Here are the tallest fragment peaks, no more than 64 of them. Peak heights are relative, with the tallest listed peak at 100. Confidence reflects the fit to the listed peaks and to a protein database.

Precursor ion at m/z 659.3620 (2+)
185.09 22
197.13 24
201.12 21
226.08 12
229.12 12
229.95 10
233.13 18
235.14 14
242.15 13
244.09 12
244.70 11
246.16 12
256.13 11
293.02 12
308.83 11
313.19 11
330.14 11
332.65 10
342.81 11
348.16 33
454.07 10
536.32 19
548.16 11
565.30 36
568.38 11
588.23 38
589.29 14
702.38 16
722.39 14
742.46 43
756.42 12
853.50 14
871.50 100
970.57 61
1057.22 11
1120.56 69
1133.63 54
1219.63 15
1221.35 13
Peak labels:
- y6, 742.46
- y7 +E, 871.50
- y8 +V, 970.57
- y9 +Y, 1133.63
- b2 +SP, 185.09
- b3 +Y, 348.16
- y7-H2O, 853.50
- b3-H2O, 330.14
Suggested sequence: SPYVENLLNIR
Probability correct: 90%
Theoretical neutral mass: 1316.7089 Da
Mass error: +0.5 ppm
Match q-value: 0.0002

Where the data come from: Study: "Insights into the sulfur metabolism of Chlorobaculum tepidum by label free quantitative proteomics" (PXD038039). The sample originates from Chlorobaculum tepidum TLS. The sample: material: extracellular sulfur globules; time: 40 hours post incubation. The protease used was trypsin. Fragmentation was carried out by HCD.